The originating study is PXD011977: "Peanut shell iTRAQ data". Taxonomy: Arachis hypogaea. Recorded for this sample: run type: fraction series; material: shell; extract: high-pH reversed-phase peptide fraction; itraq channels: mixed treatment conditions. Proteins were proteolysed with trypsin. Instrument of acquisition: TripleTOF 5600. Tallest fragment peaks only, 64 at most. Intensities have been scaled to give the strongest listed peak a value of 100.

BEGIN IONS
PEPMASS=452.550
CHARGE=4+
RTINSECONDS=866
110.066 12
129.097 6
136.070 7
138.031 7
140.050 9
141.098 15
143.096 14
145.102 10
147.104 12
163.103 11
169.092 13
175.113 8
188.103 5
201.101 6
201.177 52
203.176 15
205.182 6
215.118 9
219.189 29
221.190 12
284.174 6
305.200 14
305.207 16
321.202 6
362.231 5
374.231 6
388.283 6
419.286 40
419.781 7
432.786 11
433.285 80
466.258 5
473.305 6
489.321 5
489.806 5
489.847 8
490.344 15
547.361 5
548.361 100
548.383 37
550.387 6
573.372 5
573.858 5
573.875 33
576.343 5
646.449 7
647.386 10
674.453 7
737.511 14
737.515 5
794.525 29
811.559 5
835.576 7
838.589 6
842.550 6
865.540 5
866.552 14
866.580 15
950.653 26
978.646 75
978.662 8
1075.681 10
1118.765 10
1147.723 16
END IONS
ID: [iTRAQ8plex]-K[iTRAQ8plex]GAIPALPK[iTRAQ8plex]
Match confidence: 98%
Elemental formula: C63[13C]21H147N20[15N]3O19 | Monoisotopic mass: 1806.1859 Da | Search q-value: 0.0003 | Order taken from the database: P8-K9
Explained peaks: 433.285 = b3^2, 548.361 = y2, 573.875 = b6^2, 737.511 = b1, 794.525 = b2, 950.653 = a4, 978.662 = b4, 1075.681 = b5